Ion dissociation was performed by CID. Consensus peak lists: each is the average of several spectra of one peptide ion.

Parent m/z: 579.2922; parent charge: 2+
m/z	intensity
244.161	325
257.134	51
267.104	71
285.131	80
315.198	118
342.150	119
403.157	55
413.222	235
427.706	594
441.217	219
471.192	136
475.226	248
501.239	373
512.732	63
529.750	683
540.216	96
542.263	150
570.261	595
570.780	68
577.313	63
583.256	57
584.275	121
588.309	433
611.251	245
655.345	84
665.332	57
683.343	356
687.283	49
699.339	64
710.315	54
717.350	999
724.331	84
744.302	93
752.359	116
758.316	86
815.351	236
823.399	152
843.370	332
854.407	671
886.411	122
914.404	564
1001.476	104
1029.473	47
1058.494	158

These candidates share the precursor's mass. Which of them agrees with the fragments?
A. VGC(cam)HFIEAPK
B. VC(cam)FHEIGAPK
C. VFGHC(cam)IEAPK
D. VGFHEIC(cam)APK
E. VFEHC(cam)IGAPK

D fits best. Matched b and y fragment ions: 8 for A, 6 for B, 10 for C, 16 for D and 6 for E.

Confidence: secure
Peak labels: y6 717.350, y9++ 529.750, y7 854.407, b5 570.261, y7++ 427.706, b8 914.404, y5 588.309, y8++ 501.239, b6 683.343, b7 843.370, y2 244.161, y4 475.226, a4 413.222, b4 441.217, y9 1058.494, a5 542.263, internal GFHE 471.192, a8 886.411, internal GFH 342.150, y3 315.198, y8 1001.476, internal HEIC(cam) 540.216, a6 655.345, internal FH 285.131, internal HE 267.104, y6-H2O 699.339, b6-H2O 665.332, internal EIC(cam) 403.157, internal FH-CO 257.134